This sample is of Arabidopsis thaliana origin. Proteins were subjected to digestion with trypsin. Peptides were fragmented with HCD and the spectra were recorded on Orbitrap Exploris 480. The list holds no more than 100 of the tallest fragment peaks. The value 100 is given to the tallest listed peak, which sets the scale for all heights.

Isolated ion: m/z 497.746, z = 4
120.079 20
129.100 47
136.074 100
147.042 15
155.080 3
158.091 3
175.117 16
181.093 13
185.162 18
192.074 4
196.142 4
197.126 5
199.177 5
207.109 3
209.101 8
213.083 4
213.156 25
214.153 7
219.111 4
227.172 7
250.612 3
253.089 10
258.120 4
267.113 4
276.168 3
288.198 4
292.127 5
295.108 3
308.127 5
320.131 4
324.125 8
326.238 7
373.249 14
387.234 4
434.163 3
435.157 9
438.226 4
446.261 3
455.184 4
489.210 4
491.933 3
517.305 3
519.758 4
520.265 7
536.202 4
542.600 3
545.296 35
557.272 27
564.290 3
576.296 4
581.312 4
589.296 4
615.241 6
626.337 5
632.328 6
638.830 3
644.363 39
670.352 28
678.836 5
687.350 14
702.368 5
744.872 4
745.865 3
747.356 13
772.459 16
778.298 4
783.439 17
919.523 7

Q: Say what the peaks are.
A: y1 +R = 175.12; y3 +VV = 373.25; y5 +GD = 545.30; y6 +V = 644.36; y7 +K = 772.46; y8 +F = 919.52; y10(2+) +NQ = 581.31; y11(2+) +D = 638.83; y12(2+) +P = 687.35; y13(2+) +D = 744.87; y14(3+) +H = 542.60; b2 +YQ = 292.13; b4(2+) +AH = 250.61; b5 +D = 615.24; b5(2+) = 308.13; y1-NH3 = 158.09; y12-NH3(2+) = 678.84; internal AH = 209.10; internal DP = 213.08; internal HD = 253.09; internal FK = 276.17; internal AHD = 324.13; internal PDNQ = 455.18; Imm-F = 120.08; Imm-Y = 136.07

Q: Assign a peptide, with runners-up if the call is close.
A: {"YQAHDPDNQFKVGDVVR": "secure"}

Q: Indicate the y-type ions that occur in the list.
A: y1, y3, y5, y6, y7, y8, y10, y11, y12, y13 and y14.

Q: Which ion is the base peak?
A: The ion Imm-Y accounts for m/z 136.074: the immonium ion of tyrosine.

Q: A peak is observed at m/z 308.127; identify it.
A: m/z 308.127: b5(2+), the first 5 residues (YQAHD), charge 2+.